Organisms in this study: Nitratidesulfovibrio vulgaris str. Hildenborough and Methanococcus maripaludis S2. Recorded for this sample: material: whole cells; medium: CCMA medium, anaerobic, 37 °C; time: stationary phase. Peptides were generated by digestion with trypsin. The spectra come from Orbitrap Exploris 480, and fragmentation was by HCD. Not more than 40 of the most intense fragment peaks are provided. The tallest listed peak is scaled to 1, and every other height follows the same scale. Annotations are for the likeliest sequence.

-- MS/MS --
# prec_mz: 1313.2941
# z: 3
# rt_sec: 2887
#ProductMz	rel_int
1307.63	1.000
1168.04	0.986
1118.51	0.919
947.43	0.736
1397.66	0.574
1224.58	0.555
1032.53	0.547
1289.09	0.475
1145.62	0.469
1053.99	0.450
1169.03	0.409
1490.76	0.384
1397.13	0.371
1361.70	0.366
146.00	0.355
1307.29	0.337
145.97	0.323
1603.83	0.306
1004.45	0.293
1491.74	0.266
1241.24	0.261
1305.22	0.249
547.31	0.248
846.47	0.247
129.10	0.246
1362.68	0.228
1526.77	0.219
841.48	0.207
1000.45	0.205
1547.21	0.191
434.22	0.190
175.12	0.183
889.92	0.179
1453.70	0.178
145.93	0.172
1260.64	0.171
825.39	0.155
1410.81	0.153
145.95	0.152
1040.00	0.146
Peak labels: y1 +R 175.12; y3 +QM 434.22; y4 +I 547.31; y6 +WI 846.47; y8 +GE 1032.53; y9 +L 1145.62; y10 +D 1260.64; y11 +T 1361.70; y13 +IE 1603.83; b9 1000.45; b14(2+) 825.39; b15(2+) +E 889.92; b16(2+) +D 947.43; b17(2+) +N 1004.45; b18(2+) +V 1053.99; b19(2+) +E 1118.51; b20(2+) +V 1168.04; b21(2+) +I 1224.58; b22(2+) +E 1289.09; b24(2+) +TD 1397.13; b25(2+) +L 1453.70; precursor-H2O(3+) 1307.29; precursor-NH3(3+) 1307.63
Peptide matches:
#1 SMTAEETHLNHRLEEDNVEVIETDLGEWIIQMR 0.90
PTMs: none
Precursor error: -0.4 ppm
Explained intensity: 68%
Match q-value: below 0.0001
Protein: Iron-sulfur cluster-binding protein (DVU_3033, Q726S3)
Location: 113-145
Species: Nitratidesulfovibrio vulgaris
Residues whose order the peaks leave open: S1-L9, N10-E14, G26-E27, W28-I29, Q31-M32